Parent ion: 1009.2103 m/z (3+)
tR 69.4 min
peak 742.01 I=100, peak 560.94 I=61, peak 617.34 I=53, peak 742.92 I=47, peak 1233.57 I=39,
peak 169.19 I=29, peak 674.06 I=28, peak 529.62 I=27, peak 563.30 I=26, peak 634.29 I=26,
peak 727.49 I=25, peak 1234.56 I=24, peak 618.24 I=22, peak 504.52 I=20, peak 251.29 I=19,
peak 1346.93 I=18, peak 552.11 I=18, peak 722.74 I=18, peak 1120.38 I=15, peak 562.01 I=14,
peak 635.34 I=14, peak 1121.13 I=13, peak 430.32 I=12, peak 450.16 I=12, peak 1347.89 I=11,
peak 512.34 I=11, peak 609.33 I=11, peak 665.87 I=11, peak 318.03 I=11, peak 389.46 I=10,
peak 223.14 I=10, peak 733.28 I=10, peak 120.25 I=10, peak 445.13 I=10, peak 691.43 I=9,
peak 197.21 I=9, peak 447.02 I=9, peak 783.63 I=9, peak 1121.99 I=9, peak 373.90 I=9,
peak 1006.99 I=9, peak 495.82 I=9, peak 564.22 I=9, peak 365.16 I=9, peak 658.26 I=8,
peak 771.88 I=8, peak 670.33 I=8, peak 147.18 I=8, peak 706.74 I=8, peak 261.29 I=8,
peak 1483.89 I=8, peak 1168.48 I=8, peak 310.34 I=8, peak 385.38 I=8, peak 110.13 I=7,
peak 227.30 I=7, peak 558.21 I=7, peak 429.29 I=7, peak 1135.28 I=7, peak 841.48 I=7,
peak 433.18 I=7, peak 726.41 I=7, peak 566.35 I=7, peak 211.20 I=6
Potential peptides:
1. HIAQLAGNSDLILPVPAFNVINGGSHAGNK via the M+1 peak, about even
2. HIAQLAGNSDLILPVPAFN[Deamidated]VINGGSHAGNK, less likely
3. HIAQLAGNSDLILPVPAFNVIN[Deamidated]GGSHAGNK, less likely
Source protein: Gamma-enolase (Eno2, P17183)
Location: 133-162
Protein's organism: Mus musculus
Measured neutral mass: 3024.609 Da (M+1 peak)
Ions assigned (top candidate): 120.25 imm F, 147.18 y1, 223.14 a2, 251.29 b2, 261.29 y2, 318.03 y3, 433.18 b4-NH3, 447.02 b9 2+, 450.16 b4, 504.52 b10 2+, 560.94 b11 2+, 563.30 b5, 564.22 b5 isotope, 617.34 b12 2+ or b6-NH3, 634.29 b6, 635.34 b6 isotope, 670.33 y7, 674.06 b13 2+, 691.43 b7, 722.74 b14 2+, 727.49 y8, 742.01 y15 2+, 771.88 b15 2+, 841.48 y9, 1120.38 b11, 1233.57 b12, 1234.56 b12 isotope, 1346.93 b13, 1347.89 b13 isotope

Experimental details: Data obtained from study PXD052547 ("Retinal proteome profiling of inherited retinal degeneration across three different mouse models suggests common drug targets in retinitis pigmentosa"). Organism(s): Mus musculus. Experimental condition: material: retina; genotype: RhoP23H/WT heterozygous; health: retinitis pigmentosa model (autosomal dominant). Proteolysis was carried out with trypsin. Note that the data were acquired on Orbitrap Fusion Lumos with HCD fragmentation. Fragment tolerance: 0.5 m/z.